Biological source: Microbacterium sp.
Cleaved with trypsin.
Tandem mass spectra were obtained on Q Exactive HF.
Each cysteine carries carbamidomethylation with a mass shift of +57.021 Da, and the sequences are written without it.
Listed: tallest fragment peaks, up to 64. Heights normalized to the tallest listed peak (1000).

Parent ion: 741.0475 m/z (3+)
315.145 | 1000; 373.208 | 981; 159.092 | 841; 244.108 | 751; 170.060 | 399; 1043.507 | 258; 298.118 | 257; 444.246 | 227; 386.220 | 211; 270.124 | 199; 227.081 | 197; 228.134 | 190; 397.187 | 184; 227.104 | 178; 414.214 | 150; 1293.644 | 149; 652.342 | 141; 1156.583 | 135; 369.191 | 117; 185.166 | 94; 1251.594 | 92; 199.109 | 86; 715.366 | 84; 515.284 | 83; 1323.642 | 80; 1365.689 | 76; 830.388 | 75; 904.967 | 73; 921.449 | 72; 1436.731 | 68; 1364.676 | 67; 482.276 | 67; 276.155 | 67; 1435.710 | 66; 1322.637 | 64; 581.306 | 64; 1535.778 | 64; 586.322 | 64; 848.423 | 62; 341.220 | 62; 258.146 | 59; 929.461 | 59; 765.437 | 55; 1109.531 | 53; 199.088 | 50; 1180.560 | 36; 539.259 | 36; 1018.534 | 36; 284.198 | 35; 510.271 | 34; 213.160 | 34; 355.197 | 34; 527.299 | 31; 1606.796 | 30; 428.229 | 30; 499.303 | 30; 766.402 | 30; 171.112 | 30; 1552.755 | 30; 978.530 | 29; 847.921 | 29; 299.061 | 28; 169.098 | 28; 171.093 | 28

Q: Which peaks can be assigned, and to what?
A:
315.145 → b3
373.208 → y3
159.092 → Imm-W
244.108 → b2
1043.507 → y10
444.246 → y4
386.220 → a4
228.134 → int(IN)
227.104 → int(PE)
414.214 → b4
1293.644 → y12
1156.583 → y11
185.166 → int(VI-CO)
199.109 → int(PE-CO)
715.366 → y7
515.284 → y5
1365.689 → y13 M+1
830.388 → y8
1364.676 → y13
276.155 → y2
586.322 → y6
341.220 → int(GAVI)
258.146 → y5++
929.461 → y9
284.198 → int(AVI)
213.160 → int(VI)
355.197 → y3-H2O
527.299 → b5
499.303 → a5
171.112 → int(AV)
1552.755 → y15
847.921 → y17++
169.098 → int(AP)

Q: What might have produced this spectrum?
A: WGAVIAASTAHINVDEAAAPEK - 99%

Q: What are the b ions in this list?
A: b2, b3, b4 and b5.

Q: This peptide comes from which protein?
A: Low specificity L-threonine aldolase (PWF71_14055, A0AAJ5VA00, Microbacterium maritypicum), residues 83 to 104; it is shared, with other genes numbering 2.